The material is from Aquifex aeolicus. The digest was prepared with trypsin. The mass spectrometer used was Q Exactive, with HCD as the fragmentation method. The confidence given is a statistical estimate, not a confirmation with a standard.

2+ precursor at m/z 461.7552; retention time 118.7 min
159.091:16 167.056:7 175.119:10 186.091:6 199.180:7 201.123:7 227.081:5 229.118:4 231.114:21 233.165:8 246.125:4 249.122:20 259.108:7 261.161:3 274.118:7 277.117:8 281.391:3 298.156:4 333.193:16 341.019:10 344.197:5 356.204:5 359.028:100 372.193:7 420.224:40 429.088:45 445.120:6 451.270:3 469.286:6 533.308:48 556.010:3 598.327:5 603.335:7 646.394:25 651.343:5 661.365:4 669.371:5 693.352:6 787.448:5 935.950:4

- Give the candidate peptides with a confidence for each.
  * EFILSWK (prob. 98%)

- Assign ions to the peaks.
  m/z 533.308: y4
m/z 420.224: y3
m/z 646.394: y5
m/z 249.122: a2
m/z 333.193: y2
m/z 159.091: W immonium
m/z 277.117: b2
m/z 259.108: b2-H2O
m/z 372.193: b3-H2O

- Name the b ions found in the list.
  b2.